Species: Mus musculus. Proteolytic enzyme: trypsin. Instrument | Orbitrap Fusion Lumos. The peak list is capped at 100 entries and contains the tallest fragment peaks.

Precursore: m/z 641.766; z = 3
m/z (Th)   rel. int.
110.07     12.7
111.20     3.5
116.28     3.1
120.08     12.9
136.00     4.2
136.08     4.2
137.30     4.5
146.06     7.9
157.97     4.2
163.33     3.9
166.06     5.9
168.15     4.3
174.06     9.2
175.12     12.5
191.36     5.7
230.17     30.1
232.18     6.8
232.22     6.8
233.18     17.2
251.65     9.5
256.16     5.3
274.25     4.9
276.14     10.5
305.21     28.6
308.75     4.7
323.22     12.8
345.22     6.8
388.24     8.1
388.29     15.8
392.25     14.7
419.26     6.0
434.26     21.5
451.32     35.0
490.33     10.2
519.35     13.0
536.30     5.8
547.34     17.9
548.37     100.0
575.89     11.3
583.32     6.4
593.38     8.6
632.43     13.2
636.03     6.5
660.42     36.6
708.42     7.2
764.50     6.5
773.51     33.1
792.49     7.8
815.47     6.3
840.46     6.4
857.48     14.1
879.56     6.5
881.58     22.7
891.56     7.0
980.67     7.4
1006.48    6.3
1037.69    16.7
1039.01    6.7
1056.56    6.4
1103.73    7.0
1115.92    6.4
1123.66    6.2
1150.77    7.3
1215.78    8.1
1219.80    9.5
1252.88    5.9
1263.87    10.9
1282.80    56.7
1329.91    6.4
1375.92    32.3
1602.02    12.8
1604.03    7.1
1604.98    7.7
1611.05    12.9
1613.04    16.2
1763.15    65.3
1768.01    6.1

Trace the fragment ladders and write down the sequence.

A neutral mass of 1922.276 Da follows from the precursor at m/z 641.766 with charge 3+.

The y ladder begins at 19.018 (water plus a proton) and is read from the C-terminus:
y1 451.32: +432.30 = K(+304.21)
y2 548.37: +97.05 = P
y3 980.67: +432.30 = K(+304.21)
y4 1037.69: +57.02 = G
y5 1150.77: +113.08 = L/I
y6 1263.87: +113.10 = L/I
End of the y ladder to MH+: 659.41 = an unassigned stretch

b series (read from the N-terminus; start 1.007, a proton):
b1 434.26: +433.25 = E with the terminal +304.21
b2 547.34: +113.08 = L/I
b3 660.42: +113.08 = L/I
b4 773.51: +113.09 = L/I
b 1375.92: +602.41 = an unassigned stretch
Going from the last b ion to the whole peptide (MH+ minus water): 529.35 = possibly K(+304.21) + P

The matched peptide reads (tmtpro)-ELILLGK(tmtpro)PK(tmtpro) and has a calculated mass of 1922.275 Da. These steps cannot tell L from I.

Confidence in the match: 0.99
Annotated peaks:
m/z 548.37: y2
m/z 660.42: b3
m/z 451.32: y1
m/z 773.51: b4
m/z 1375.92: b7
m/z 305.21: tag ion
m/z 434.26: b1
m/z 547.34: b2
m/z 1037.69: y4
m/z 632.43: y6++
m/z 519.35: y4++
m/z 575.89: y5++
m/z 1263.87: y6
m/z 980.67: y3
m/z 1150.77: y5